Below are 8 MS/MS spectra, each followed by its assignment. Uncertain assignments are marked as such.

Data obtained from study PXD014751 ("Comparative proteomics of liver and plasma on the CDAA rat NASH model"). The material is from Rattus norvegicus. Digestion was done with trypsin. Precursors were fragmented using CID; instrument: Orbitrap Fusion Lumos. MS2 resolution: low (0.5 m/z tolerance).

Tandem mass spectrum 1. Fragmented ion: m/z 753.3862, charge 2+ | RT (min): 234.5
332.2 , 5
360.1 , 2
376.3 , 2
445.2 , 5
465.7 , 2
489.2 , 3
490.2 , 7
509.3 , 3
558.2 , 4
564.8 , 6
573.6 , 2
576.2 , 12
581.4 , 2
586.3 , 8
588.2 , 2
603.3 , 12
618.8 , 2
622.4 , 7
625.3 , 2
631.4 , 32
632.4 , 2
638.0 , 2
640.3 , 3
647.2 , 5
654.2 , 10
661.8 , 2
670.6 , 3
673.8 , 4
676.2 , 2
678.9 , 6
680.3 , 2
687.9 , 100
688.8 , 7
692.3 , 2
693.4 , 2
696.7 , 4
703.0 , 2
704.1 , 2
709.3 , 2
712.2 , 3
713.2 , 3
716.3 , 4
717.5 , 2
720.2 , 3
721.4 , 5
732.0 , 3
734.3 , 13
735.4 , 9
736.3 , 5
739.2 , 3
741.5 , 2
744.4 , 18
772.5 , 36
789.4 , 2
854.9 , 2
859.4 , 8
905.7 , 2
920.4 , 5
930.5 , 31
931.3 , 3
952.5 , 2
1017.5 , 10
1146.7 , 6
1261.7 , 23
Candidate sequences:
1) [TMT6plex]-ENLWSASEDLL - firm, 99%
Precursor error: -2.2 ppm
Identified fragments:
332.2 , 5 ?
360.1 , 2 y(3)+
376.3 , 2 ?
445.2 , 5 a(2)+
465.7 , 2 ?
489.2 , 3 y(4)+
490.2 , 7 ?
509.3 , 3 ?
558.2 , 4 ?
564.8 , 6 ?
573.6 , 2 ?
576.2 , 12 y(5)+
581.4 , 2 ?
586.3 , 8 b(3)+
588.2 , 2 ?
603.3 , 12 ?
618.8 , 2 ?
622.4 , 7 ?
625.3 , 2 ?
631.4 , 32 ?
632.4 , 2 ?
638.0 , 2 ?
640.3 , 3 ?
647.2 , 5 y(6)+
654.2 , 10 ?
661.8 , 2 ?
670.6 , 3 ?
673.8 , 4 ?
676.2 , 2 ?
678.9 , 6 ?
680.3 , 2 ?
687.9 , 100 ?
688.8 , 7 ?
692.3 , 2 ?
693.4 , 2 ?
696.7 , 4 ?
703.0 , 2 ?
704.1 , 2 ?
709.3 , 2 ?
712.2 , 3 ?
713.2 , 3 ?
716.3 , 4 y(7)-H2O+
717.5 , 2 y(7)-H2O+ isotope
720.2 , 3 ?
721.4 , 5 ?
732.0 , 3 ?
734.3 , 13 y(7)+
735.4 , 9 ?
736.3 , 5 ?
739.2 , 3 ?
741.5 , 2 ?
744.4 , 18 ?
772.5 , 36 b(4)+
789.4 , 2 ?
854.9 , 2 ?
859.4 , 8 b(5)+
905.7 , 2 ?
920.4 , 5 y(8)+
930.5 , 31 b(6)+
931.3 , 3 ?
952.5 , 2 ?
1017.5 , 10 b(7)+
1146.7 , 6 b(8)+
1261.7 , 23 b(9)+

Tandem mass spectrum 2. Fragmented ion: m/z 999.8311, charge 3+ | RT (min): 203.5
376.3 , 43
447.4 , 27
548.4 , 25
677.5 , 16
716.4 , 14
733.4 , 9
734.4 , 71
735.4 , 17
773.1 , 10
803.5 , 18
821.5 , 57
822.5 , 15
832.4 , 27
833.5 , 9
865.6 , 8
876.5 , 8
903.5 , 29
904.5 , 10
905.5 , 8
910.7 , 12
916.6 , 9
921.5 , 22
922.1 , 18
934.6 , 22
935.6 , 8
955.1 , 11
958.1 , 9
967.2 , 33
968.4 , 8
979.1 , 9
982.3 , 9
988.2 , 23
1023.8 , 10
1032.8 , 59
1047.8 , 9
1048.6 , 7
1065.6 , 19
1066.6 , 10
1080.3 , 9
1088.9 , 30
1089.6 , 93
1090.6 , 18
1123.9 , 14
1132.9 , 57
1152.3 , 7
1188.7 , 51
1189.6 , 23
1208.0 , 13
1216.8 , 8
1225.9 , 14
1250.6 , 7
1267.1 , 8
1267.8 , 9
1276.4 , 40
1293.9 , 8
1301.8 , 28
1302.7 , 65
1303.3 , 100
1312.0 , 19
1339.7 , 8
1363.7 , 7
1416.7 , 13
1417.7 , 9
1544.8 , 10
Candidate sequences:
1) [TMT6plex]-AETSDVAN[Deamidated]AVLDGADC[Carbamidomethyl]IMLSGETAK[TMT6plex] - good, 95%
Precursor error: -0.3 ppm
Identified fragments:
376.3 , 43 y(1)+
447.4 , 27 y(2)+
548.4 , 25 y(3)+
677.5 , 16 y(4)+
716.4 , 14 y(5)-H2O+
733.4 , 9 b(5)+
734.4 , 71 y(5)+
735.4 , 17 y(5)+ isotope
773.1 , 10 b(14)++
803.5 , 18 y(6)-H2O+
821.5 , 57 y(6)+
822.5 , 15 y(6)+ isotope
832.4 , 27 b(6)+
833.5 , 9 b(6)+ isotope
865.6 , 8 ?
876.5 , 8 ?
903.5 , 29 b(7)+
904.5 , 10 b(7)+ isotope
905.5 , 8 ?
910.7 , 12 b(16)++
916.6 , 9 y(7)-H2O+
921.5 , 22 ?
922.1 , 18 ?
934.6 , 22 y(7)+
935.6 , 8 y(7)+ isotope
955.1 , 11 y(16)++
958.1 , 9 b(17)-H2O++
967.2 , 33 b(17)++
968.4 , 8 ?
979.1 , 9 ?
982.3 , 9 ?
988.2 , 23 ?
1023.8 , 10 ?
1032.8 , 59 b(18)++
1047.8 , 9 ?
1048.6 , 7 ?
1065.6 , 19 y(8)+
1066.6 , 10 y(8)+ isotope
1080.3 , 9 b(19)-H2O++
1088.9 , 30 b(19)++
1089.6 , 93 b(9)+
1090.6 , 18 b(9)+ isotope
1123.9 , 14 ?
1132.9 , 57 b(20)++ or y(20)++
1152.3 , 7 b(21)-H2O++
1188.7 , 51 b(10)+
1189.6 , 23 b(10)+ isotope
1208.0 , 13 ?
1216.8 , 8 b(22)-H2O++
1225.9 , 14 b(22)++ or y(22)-NH3++
1250.6 , 7 ?
1267.1 , 8 b(23)-H2O++
1267.8 , 9 ?
1276.4 , 40 b(23)++
1293.9 , 8 ?
1301.8 , 28 b(11)+
1302.7 , 65 b(24)-H2O++
1303.3 , 100 ?
1312.0 , 19 b(24)++
1339.7 , 8 ?
1363.7 , 7 ?
1416.7 , 13 b(12)+
1417.7 , 9 b(12)+ isotope
1544.8 , 10 b(14)+

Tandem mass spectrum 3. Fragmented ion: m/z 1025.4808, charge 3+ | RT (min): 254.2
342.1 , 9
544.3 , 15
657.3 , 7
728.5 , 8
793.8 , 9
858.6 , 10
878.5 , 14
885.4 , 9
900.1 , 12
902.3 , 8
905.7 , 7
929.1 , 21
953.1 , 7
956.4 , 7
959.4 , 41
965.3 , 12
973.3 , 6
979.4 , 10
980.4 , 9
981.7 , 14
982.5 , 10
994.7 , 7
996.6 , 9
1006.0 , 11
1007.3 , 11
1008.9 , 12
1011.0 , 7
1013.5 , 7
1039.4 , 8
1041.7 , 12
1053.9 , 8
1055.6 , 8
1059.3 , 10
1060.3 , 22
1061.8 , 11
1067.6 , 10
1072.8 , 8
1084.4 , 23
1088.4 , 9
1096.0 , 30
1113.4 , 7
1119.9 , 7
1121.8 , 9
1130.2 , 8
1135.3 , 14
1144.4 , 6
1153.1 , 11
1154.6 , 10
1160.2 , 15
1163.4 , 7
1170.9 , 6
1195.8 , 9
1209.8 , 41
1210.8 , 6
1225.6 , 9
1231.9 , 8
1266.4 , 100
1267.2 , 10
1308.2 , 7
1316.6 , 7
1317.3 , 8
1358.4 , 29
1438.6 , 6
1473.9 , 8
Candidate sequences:
1) [TMT6plex]-LFC[Carbamidomethyl]SGSVSSATFLESC[Carbamidomethyl]GVADLITTC[Carbamidomethyl]Y - good, 90%
Precursor error: -2.6 ppm
Identified fragments:
342.1 , 9 y(2)+
544.3 , 15 y(4)+
657.3 , 7 y(5)+
728.5 , 8 ?
793.8 , 9 b(13)++
858.6 , 10 b(14)++
878.5 , 14 ?
885.4 , 9 y(7)+
900.1 , 12 ?
902.3 , 8 b(15)++
905.7 , 7 ?
929.1 , 21 ?
953.1 , 7 ?
956.4 , 7 y(8)+
959.4 , 41 ?
965.3 , 12 ?
973.3 , 6 ?
979.4 , 10 ?
980.4 , 9 ?
981.7 , 14 ?
982.5 , 10 ?
994.7 , 7 ?
996.6 , 9 ?
1006.0 , 11 ?
1007.3 , 11 ?
1008.9 , 12 ?
1011.0 , 7 ?
1013.5 , 7 ?
1039.4 , 8 ?
1041.7 , 12 ?
1053.9 , 8 ?
1055.6 , 8 y(9)+
1059.3 , 10 ?
1060.3 , 22 b(18)++
1061.8 , 11 ?
1067.6 , 10 b(8)+
1072.8 , 8 ?
1084.4 , 23 ?
1088.4 , 9 ?
1096.0 , 30 b(19)++
1113.4 , 7 ?
1119.9 , 7 ?
1121.8 , 9 ?
1130.2 , 8 ?
1135.3 , 14 ?
1144.4 , 6 ?
1153.1 , 11 b(20)++
1154.6 , 10 b(9)+
1160.2 , 15 ?
1163.4 , 7 ?
1170.9 , 6 ?
1195.8 , 9 ?
1209.8 , 41 b(21)++
1210.8 , 6 ?
1225.6 , 9 b(10)+
1231.9 , 8 ?
1266.4 , 100 b(22)++
1267.2 , 10 ?
1308.2 , 7 ?
1316.6 , 7 b(23)++
1317.3 , 8 ?
1358.4 , 29 b(24)-H2O++
1438.6 , 6 ?
1473.9 , 8 ?

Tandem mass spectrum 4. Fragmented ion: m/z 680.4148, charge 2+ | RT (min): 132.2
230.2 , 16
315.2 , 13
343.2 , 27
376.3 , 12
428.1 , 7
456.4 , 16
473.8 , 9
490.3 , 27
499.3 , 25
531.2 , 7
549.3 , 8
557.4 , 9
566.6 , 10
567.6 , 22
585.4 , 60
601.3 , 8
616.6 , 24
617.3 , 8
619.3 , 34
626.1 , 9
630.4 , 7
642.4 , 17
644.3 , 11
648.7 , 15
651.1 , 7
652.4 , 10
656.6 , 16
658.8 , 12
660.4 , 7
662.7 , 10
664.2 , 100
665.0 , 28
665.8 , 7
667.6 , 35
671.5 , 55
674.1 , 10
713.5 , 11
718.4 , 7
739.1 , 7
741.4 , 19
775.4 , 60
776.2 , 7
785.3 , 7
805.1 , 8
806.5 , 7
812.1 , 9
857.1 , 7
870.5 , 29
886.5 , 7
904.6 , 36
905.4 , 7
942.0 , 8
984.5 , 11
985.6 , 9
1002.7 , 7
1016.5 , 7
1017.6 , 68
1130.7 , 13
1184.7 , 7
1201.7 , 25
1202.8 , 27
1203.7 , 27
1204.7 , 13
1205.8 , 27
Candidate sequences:
1) [TMT6plex]-LLEGVENK[TMT6plex] - firm, 99%
Precursor error: -1.8 ppm
Identified fragments:
230.2 , 16 ?
315.2 , 13 a(1)+
343.2 , 27 b(1)+
376.3 , 12 y(1)+
428.1 , 7 ?
456.4 , 16 b(2)+
473.8 , 9 ?
490.3 , 27 y(2)+
499.3 , 25 ?
531.2 , 7 ?
549.3 , 8 ?
557.4 , 9 a(3)+
566.6 , 10 ?
567.6 , 22 ?
585.4 , 60 b(3)+
601.3 , 8 y(3)-H2O+
616.6 , 24 ?
617.3 , 8 ?
619.3 , 34 y(3)+
626.1 , 9 ?
630.4 , 7 ?
642.4 , 17 b(4)+
644.3 , 11 ?
648.7 , 15 ?
651.1 , 7 ?
652.4 , 10 ?
656.6 , 16 ?
658.8 , 12 ?
660.4 , 7 ?
662.7 , 10 ?
664.2 , 100 ?
665.0 , 28 ?
665.8 , 7 ?
667.6 , 35 ?
671.5 , 55 p-H2O++
674.1 , 10 ?
713.5 , 11 ?
718.4 , 7 y(4)+
739.1 , 7 ?
741.4 , 19 b(5)+
775.4 , 60 y(5)+
776.2 , 7 y(5)+ isotope
785.3 , 7 ?
805.1 , 8 ?
806.5 , 7 ?
812.1 , 9 ?
857.1 , 7 ?
870.5 , 29 b(6)+
886.5 , 7 y(6)-H2O+
904.6 , 36 y(6)+
905.4 , 7 y(6)+ isotope
942.0 , 8 ?
984.5 , 11 b(7)+
985.6 , 9 ?
1002.7 , 7 ?
1016.5 , 7 ?
1017.6 , 68 y(7)+
1130.7 , 13 ?
1184.7 , 7 ?
1201.7 , 25 ?
1202.8 , 27 ?
1203.7 , 27 ?
1204.7 , 13 ?
1205.8 , 27 ?

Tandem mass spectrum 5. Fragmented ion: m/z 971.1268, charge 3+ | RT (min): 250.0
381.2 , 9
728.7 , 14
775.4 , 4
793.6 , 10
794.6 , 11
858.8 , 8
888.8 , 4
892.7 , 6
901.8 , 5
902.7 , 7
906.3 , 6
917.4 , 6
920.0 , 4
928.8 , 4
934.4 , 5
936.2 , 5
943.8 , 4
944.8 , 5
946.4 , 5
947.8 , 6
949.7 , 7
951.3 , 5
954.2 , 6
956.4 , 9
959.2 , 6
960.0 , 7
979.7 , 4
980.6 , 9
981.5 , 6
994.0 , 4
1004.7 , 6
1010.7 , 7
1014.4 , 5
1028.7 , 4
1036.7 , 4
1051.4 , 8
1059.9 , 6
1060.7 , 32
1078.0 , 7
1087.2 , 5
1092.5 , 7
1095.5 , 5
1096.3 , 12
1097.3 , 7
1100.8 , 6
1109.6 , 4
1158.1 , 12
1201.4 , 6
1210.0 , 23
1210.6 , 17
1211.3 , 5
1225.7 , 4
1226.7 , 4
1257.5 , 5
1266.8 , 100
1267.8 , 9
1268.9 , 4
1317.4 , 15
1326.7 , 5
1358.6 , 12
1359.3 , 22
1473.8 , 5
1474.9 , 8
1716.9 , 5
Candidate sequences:
1) [TMT6plex]-LFC[Carbamidomethyl]SGSVSSATFLESC[Carbamidomethyl]GVADLITTC[Carbamidomethyl] - good, 90%
Precursor error: -2.3 ppm
Identified fragments:
381.2 , 9 y(3)+
728.7 , 14 b(12)-H2O++
775.4 , 4 ?
793.6 , 10 y(7)+
794.6 , 11 b(5)+
858.8 , 8 b(14)++
888.8 , 4 ?
892.7 , 6 y(8)+
901.8 , 5 ?
902.7 , 7 ?
906.3 , 6 ?
917.4 , 6 ?
920.0 , 4 ?
928.8 , 4 ?
934.4 , 5 ?
936.2 , 5 ?
943.8 , 4 ?
944.8 , 5 ?
946.4 , 5 ?
947.8 , 6 ?
949.7 , 7 y(9)+
951.3 , 5 ?
954.2 , 6 ?
956.4 , 9 ?
959.2 , 6 ?
960.0 , 7 ?
979.7 , 4 ?
980.6 , 9 b(7)+
981.5 , 6 b(7)+ isotope
994.0 , 4 ?
1004.7 , 6 ?
1010.7 , 7 b(17)++
1014.4 , 5 ?
1028.7 , 4 ?
1036.7 , 4 ?
1051.4 , 8 b(18)-H2O++
1059.9 , 6 ?
1060.7 , 32 ?
1078.0 , 7 ?
1087.2 , 5 ?
1092.5 , 7 ?
1095.5 , 5 ?
1096.3 , 12 ?
1097.3 , 7 ?
1100.8 , 6 ?
1109.6 , 4 y(10)+
1158.1 , 12 ?
1201.4 , 6 ?
1210.0 , 23 b(21)++
1210.6 , 17 ?
1211.3 , 5 ?
1225.7 , 4 b(10)+
1226.7 , 4 ?
1257.5 , 5 ?
1266.8 , 100 ?
1267.8 , 9 ?
1268.9 , 4 ?
1317.4 , 15 ?
1326.7 , 5 b(11)+
1358.6 , 12 b(24)-H2O++
1359.3 , 22 ?
1473.8 , 5 b(12)+
1474.9 , 8 ?
1716.9 , 5 ?

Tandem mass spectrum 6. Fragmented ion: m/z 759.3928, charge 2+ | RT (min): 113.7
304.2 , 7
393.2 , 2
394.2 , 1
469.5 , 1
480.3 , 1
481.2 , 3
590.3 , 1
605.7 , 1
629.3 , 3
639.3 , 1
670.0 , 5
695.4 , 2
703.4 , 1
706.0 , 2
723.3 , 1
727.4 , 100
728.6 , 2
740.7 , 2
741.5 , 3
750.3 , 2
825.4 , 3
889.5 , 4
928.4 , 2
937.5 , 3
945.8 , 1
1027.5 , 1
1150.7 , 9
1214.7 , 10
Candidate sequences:
1) [TMT6plex]-M[Oxidation]NVIGEPIDER - firm, 99%
Precursor error: -3.2 ppm
Identified fragments:
304.2 , 7 y(2)+
393.2 , 2 ?
394.2 , 1 ?
469.5 , 1 ?
480.3 , 1 ?
481.2 , 3 ?
590.3 , 1 b(3)+
605.7 , 1 ?
629.3 , 3 y(5)+
639.3 , 1 ?
670.0 , 5 ?
695.4 , 2 ?
703.4 , 1 b(4)+
706.0 , 2 ?
723.3 , 1 ?
727.4 , 100 ?
728.6 , 2 ?
740.7 , 2 ?
741.5 , 3 ?
750.3 , 2 ?
825.4 , 3 ?
889.5 , 4 b(6)+
928.4 , 2 ?
937.5 , 3 ?
945.8 , 1 ?
1027.5 , 1 ?
1150.7 , 9 ?
1214.7 , 10 b(9)+

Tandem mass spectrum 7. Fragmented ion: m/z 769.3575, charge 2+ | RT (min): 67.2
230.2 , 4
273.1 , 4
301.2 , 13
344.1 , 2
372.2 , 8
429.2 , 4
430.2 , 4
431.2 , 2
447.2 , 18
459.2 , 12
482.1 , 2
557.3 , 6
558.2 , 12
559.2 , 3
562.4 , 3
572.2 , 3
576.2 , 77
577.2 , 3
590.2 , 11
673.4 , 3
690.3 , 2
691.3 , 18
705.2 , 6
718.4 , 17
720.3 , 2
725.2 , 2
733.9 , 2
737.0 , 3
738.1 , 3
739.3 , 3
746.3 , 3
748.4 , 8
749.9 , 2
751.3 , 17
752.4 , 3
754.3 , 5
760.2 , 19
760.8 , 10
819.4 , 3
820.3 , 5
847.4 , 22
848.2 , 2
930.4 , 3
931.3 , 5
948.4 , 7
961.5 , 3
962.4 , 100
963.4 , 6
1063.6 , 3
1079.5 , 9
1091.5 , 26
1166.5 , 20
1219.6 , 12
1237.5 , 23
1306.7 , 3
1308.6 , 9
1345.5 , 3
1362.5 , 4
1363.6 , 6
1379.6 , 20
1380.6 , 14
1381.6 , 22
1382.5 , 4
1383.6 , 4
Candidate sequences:
1) [TMT6plex]-AASMQEDEQSGR - firm, 99%
Precursor error: -2.4 ppm
Identified fragments:
230.2 , 4 ?
273.1 , 4 ?
301.2 , 13 b(1)+
344.1 , 2 a(2)+
372.2 , 8 b(2)+
429.2 , 4 y(4)-H2O+
430.2 , 4 y(4)-NH3+
431.2 , 2 ?
447.2 , 18 y(4)+
459.2 , 12 b(3)+
482.1 , 2 ?
557.3 , 6 ?
558.2 , 12 y(5)-H2O+
559.2 , 3 ?
562.4 , 3 a(4)+
572.2 , 3 b(4)-H2O+
576.2 , 77 y(5)+
577.2 , 3 y(5)+ isotope
590.2 , 11 b(4)+
673.4 , 3 ?
690.3 , 2 a(5)+
691.3 , 18 y(6)+
705.2 , 6 ?
718.4 , 17 b(5)+
720.3 , 2 ?
725.2 , 2 ?
733.9 , 2 ?
737.0 , 3 ?
738.1 , 3 ?
739.3 , 3 ?
746.3 , 3 ?
748.4 , 8 ?
749.9 , 2 ?
751.3 , 17 ?
752.4 , 3 ?
754.3 , 5 ?
760.2 , 19 p-H2O++
760.8 , 10 ?
819.4 , 3 a(6)+
820.3 , 5 y(7)+
847.4 , 22 b(6)+
848.2 , 2 b(6)+ isotope
930.4 , 3 y(8)-H2O+
931.3 , 5 y(8)-NH3+
948.4 , 7 y(8)+
961.5 , 3 ?
962.4 , 100 b(7)+
963.4 , 6 b(7)+ isotope
1063.6 , 3 a(8)+
1079.5 , 9 y(9)+
1091.5 , 26 b(8)+
1166.5 , 20 y(10)+
1219.6 , 12 b(9)+
1237.5 , 23 y(11)+
1306.7 , 3 b(10)+
1308.6 , 9 ?
1345.5 , 3 b(11)-H2O+
1362.5 , 4 ?
1363.6 , 6 b(11)+
1379.6 , 20 ?
1380.6 , 14 ?
1381.6 , 22 ?
1382.5 , 4 ?
1383.6 , 4 ?

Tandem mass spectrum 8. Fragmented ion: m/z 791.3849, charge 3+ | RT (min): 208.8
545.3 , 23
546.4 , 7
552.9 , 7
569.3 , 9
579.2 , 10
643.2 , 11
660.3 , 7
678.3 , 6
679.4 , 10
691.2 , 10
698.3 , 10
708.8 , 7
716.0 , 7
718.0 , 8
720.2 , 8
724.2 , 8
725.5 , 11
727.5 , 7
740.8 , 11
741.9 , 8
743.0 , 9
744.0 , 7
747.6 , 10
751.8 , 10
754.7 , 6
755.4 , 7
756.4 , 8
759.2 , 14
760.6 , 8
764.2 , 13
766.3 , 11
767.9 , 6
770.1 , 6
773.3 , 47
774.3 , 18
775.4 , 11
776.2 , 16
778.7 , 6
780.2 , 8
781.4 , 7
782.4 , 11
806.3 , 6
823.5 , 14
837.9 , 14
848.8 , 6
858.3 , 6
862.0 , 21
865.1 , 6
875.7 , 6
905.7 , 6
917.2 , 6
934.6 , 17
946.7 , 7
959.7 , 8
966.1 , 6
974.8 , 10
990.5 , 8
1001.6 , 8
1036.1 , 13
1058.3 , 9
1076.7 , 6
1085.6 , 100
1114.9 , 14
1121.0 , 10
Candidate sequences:
1) [TMT6plex]-TTIPEEEEEEEEEPIGVAI - tentative, 60%
2) anything else - tentative, 40%
Identified fragments:
545.3 , 23 b(3)+
546.4 , 7 b(3)+ isotope
552.9 , 7 ?
569.3 , 9 y(6)+
579.2 , 10 ?
643.2 , 11 ?
660.3 , 7 ?
678.3 , 6 ?
679.4 , 10 ?
691.2 , 10 ?
698.3 , 10 y(7)+
708.8 , 7 b(10)++
716.0 , 7 ?
718.0 , 8 ?
720.2 , 8 ?
724.2 , 8 ?
725.5 , 11 ?
727.5 , 7 ?
740.8 , 11 ?
741.9 , 8 ?
743.0 , 9 ?
744.0 , 7 ?
747.6 , 10 ?
751.8 , 10 ?
754.7 , 6 ?
755.4 , 7 ?
756.4 , 8 ?
759.2 , 14 ?
760.6 , 8 ?
764.2 , 13 ?
766.3 , 11 ?
767.9 , 6 ?
770.1 , 6 ?
773.3 , 47 b(11)++
774.3 , 18 ?
775.4 , 11 ?
776.2 , 16 ?
778.7 , 6 ?
780.2 , 8 ?
781.4 , 7 ?
782.4 , 11 ?
806.3 , 6 ?
823.5 , 14 ?
837.9 , 14 b(12)++
848.8 , 6 ?
858.3 , 6 ?
862.0 , 21 ?
865.1 , 6 ?
875.7 , 6 ?
905.7 , 6 ?
917.2 , 6 ?
934.6 , 17 ?
946.7 , 7 ?
959.7 , 8 ?
966.1 , 6 ?
974.8 , 10 ?
990.5 , 8 ?
1001.6 , 8 ?
1036.1 , 13 b(16)++
1058.3 , 9 ?
1076.7 , 6 ?
1085.6 , 100 b(17)++ or y(10)+
1114.9 , 14 ?
1121.0 , 10 b(18)++